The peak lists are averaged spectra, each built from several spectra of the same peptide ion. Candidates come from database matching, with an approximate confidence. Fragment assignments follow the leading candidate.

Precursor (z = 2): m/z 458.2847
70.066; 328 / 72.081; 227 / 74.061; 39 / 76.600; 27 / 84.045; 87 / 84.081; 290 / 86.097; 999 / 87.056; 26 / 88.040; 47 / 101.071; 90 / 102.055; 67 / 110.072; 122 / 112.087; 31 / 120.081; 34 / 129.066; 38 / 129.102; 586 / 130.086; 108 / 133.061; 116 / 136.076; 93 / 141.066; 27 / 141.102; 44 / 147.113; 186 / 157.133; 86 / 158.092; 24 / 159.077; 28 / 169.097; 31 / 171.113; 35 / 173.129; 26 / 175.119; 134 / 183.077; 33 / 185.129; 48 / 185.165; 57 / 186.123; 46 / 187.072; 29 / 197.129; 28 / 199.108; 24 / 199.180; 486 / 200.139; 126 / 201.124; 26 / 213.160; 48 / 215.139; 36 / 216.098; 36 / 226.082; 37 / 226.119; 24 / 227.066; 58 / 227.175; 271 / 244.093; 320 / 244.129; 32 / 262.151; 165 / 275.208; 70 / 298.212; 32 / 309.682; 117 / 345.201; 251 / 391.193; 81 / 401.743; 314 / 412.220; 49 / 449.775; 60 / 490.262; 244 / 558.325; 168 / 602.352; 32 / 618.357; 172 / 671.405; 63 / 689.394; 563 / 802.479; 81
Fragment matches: 72.081 = immonium V, 84.045 = immonium E-H2O, 84.081 = immonium K-NH3, 86.097 = immonium L/I, 102.055 = immonium E, 112.087 = immonium R-NH3, 157.133 = int. LA-CO, 158.092 = y1-NH3, 175.119 = y1, 185.129 = int. LA, 199.180 = a2, 200.139 = int. AK, 227.175 = b2, 262.151 = y2, 298.212 = b3, 309.682 = y5++, 345.201 = y6++, 391.193 = y3, 401.743 = y7++, 449.775 = precursor-NH3++, 490.262 = y4, 618.357 = y5, 689.394 = y6, 802.479 = y7
Proposed sequence: ILAKVESR [0.99]
Mods: none; Chemical formula: C40H74N12O12; Calculated monoisotopic mass: 914.5549 Da; Backbone bonds with an ion: 7 of 7; Protein: Cysteine synthase A (cysK, P0ABK5); Location: 28-35; Stretches of unproven order: none

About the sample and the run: Taxon: Escherichia coli. Peptides were fragmented with HCD.